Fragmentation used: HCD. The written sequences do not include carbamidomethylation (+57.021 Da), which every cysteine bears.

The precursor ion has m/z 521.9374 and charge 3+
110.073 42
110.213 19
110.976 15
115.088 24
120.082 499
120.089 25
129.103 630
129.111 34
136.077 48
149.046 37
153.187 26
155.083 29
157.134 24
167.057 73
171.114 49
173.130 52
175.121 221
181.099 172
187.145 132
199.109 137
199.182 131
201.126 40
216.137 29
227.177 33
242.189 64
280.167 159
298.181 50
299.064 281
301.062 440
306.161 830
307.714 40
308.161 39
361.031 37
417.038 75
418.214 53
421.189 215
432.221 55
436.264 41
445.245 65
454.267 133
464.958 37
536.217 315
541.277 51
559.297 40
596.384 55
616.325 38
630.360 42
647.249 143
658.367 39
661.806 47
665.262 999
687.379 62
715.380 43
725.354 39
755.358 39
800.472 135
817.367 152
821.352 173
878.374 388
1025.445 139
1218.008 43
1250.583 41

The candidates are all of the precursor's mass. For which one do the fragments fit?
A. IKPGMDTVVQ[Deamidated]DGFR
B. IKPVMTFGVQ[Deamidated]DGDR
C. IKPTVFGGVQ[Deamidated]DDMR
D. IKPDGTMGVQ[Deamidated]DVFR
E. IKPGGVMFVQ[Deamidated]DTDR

Candidate C.

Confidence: 99%
Fragment ions: 120.082 = imm(F) | 171.114 = internal-PT-CO | 173.130 = internal-TV-CO | 175.121 = y1 | 181.099 = internal-PT-H2O | 199.109 = internal-PT | 201.126 = internal-TV | 242.189 = b2 | 280.167 = internal-PTV-H2O | 298.181 = internal-PTV | 306.161 = y2 | 421.189 = y3 | 445.245 = internal-PTVF | 536.217 = y4 | 647.249 = y5-H2O | 661.806 = y12 2+ | 665.262 = y5 | 800.472 = b8 | 821.352 = y7 | 878.374 = y8 | 1025.445 = y9